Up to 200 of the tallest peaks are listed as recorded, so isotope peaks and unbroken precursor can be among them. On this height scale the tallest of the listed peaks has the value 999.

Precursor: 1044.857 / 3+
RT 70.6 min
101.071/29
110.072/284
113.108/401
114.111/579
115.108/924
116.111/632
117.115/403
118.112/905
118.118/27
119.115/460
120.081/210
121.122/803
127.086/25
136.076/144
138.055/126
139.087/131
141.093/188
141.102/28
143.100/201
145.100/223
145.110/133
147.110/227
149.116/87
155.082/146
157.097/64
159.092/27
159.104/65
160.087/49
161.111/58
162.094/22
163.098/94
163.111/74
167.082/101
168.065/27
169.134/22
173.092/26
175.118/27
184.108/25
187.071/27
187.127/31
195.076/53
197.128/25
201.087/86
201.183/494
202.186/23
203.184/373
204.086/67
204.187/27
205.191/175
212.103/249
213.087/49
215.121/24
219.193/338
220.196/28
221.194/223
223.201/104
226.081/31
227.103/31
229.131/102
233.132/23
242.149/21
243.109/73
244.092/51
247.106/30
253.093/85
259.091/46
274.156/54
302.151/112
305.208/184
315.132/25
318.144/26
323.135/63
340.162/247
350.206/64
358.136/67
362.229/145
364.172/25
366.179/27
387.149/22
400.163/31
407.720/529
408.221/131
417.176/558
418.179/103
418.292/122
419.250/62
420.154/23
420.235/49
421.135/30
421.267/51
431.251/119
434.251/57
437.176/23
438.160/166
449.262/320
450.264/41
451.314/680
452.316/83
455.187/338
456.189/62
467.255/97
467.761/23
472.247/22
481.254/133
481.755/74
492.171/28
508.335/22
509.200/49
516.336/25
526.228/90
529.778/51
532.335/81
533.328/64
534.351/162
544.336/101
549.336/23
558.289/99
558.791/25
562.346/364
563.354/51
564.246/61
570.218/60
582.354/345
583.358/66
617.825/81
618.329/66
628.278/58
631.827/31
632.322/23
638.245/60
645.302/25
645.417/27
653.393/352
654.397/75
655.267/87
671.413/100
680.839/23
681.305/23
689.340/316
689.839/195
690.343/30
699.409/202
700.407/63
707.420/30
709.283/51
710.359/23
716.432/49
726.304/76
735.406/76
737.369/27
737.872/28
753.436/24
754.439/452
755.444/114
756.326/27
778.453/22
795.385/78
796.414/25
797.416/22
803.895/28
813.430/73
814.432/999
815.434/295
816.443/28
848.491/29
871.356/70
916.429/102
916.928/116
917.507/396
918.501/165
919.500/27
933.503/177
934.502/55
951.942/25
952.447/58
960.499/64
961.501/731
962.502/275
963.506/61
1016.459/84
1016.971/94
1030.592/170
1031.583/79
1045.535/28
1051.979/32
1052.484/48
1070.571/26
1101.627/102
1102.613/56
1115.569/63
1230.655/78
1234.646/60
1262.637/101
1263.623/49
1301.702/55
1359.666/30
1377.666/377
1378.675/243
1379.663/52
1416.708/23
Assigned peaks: y1 at 451.314; y2 at 582.354; y3 at 653.393; y4 at 754.439; y5 at 917.507; y6 at 1030.592; y7 at 1101.627; y8 at 1230.655; y9 at 1301.702; y10 at 1416.708; b1 at 362.229; b2 at 449.262; b3 at 562.346; b4 at 699.409; b4^2 at 350.206; b5 at 814.432; b5^2 at 407.720; b6 at 961.501; b6^2 at 481.254; b7^2 at 529.778; b8 at 1115.569; b8^2 at 558.289; b9 at 1262.637; b9^2 at 631.827; b10 at 1377.666; b10^2 at 689.340; b11^2 at 737.872; b14^2 at 916.429; b15^2 at 951.942; b16^2 at 1016.459; b17^2 at 1051.979; b2-H2O at 431.251; b3-H2O at 544.336; b5-H2O at 796.414; b6-H2O^2 at 472.247; b10-H2O at 1359.666; a2 at 421.267; a3 at 534.351; a4 at 671.413; a6 at 933.503; a9 at 1234.646; internal PG-CO at 127.086; internal PG at 155.082; internal TA at 173.092; internal PN-CO at 184.108; internal DA at 187.071; internal AE at 201.087; internal PN at 212.103; internal DP at 213.087; internal NQ at 243.109; internal QD at 244.092; internal HD at 253.093; internal FPG at 302.151; internal PNQ at 340.162; internal NQD at 358.136; internal DAEA at 387.149; internal DFPG at 417.176; internal DPNQ at 455.187; internal PNQDAE at 655.267; immonium Q at 101.071; immonium H at 110.072; immonium Y at 136.076; reporter ion at 113.108; reporter ion at 114.111; reporter ion at 115.108; reporter ion at 116.111; reporter ion at 117.115; reporter ion at 118.112; reporter ion at 118.118; reporter ion at 119.115; reporter ion at 121.122; b5^2 13C at 408.221; internal DFPG 13C at 418.179; b2 13C at 450.264; y1 13C at 452.316; internal DPNQ 13C at 456.189; b6^2 13C at 481.755; b8^2 13C at 558.791; b3 13C at 563.354; y2 13C at 583.358; y3 13C at 654.397; b10^2 13C at 689.839; b10^2 13C2 at 690.343; b4 13C at 700.407; y4 13C at 755.444; b5-H2O 13C at 797.416; b5 13C at 815.434; b5 13C2 at 816.443; b14^2 13C at 916.928; a6 13C at 934.502; b6 13C at 962.502; b6 13C2 at 963.506; b17^2 13C at 1052.484; b10 13C at 1378.675
Interpretation: (+304.21)-GSIHDFPGFDPNQDAEALYTAMK(+304.21), probability 99%
Theoretical neutral mass: 3131.5484 Da; Explained intensity: 70%; Bond coverage: 21 of 22; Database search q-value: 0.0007; Protein match: Annexin A6 (ANXA6, P08133); Position in protein: 12-34

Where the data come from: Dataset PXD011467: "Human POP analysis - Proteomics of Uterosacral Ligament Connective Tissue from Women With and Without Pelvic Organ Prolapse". This one is from Homo sapiens. Sample conditions: material: uterosacral ligament connective tissue. Protease for the digest: trypsin. MS used: Q Exactive.